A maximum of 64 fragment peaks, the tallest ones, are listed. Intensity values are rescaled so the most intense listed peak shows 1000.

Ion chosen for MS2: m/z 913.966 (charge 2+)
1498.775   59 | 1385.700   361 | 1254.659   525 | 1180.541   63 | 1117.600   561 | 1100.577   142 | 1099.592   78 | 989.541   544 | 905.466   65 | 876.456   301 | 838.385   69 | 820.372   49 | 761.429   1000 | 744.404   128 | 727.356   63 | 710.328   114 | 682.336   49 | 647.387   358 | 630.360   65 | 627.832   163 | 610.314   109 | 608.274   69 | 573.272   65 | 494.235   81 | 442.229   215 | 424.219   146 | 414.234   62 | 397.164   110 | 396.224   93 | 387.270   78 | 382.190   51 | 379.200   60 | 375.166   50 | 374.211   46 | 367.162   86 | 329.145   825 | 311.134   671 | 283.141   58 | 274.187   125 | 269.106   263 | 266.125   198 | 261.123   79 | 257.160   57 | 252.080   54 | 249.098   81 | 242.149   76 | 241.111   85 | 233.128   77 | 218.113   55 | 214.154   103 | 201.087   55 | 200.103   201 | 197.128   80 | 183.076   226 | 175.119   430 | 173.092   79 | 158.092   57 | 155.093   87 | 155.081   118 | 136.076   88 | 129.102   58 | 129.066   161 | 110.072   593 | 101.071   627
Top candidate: EAQIMHQLDNPYIVR [99%]
Calculated monoisotopic mass: 1825.9145 Da; Share of listed intensity explained: 89%; Cleavages seen: 12 of 14; Species: Homo sapiens
Assigned peaks: Imm-Q at 101.071, Imm-H at 110.072, Imm-Y at 136.076, y1-NH3 at 158.092, a2 at 173.092, y1 at 175.119, b2-H2O at 183.076, int. AQ at 200.103, b2 at 201.087, int. QI-CO at 214.154, int. PY-CO at 233.128, int. MH-CO at 241.111, int. QI at 242.149, y2-NH3 at 257.160, int. PY at 261.123, int. HQ at 266.125, int. MH at 269.106, y2 at 274.187, b3-H2O at 311.134, b3 at 329.145, int. NPY at 375.166, int. IMH at 382.190, y3 at 387.270, int. MHQ at 397.164, a4 at 414.234, b4-H2O at 424.219, b4 at 442.229, int. HQLD at 494.235, b5 at 573.272, y10++ at 627.832, y5-NH3 at 630.360, y5 at 647.387, a6 at 682.336, b6 at 710.328, y6-NH3 at 744.404, y6 at 761.429, b7-H2O at 820.372, b7 at 838.385, y7 at 876.456, y8 at 989.541, y9-H2O at 1099.592, y9-NH3 at 1100.577, y9 at 1117.600, b10 at 1180.541, y10 at 1254.659, y11 at 1385.700, y12 at 1498.775

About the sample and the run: The sample originates from Homo sapiens. Sample details: strain: SW480; material: cells; health: colon carcinoma; treatment: KP1339; extract: cytoplasmic fraction; method: Q Exactive shotgun proteomics. Proteolysis: trypsin. Fragment ions were generated by HCD.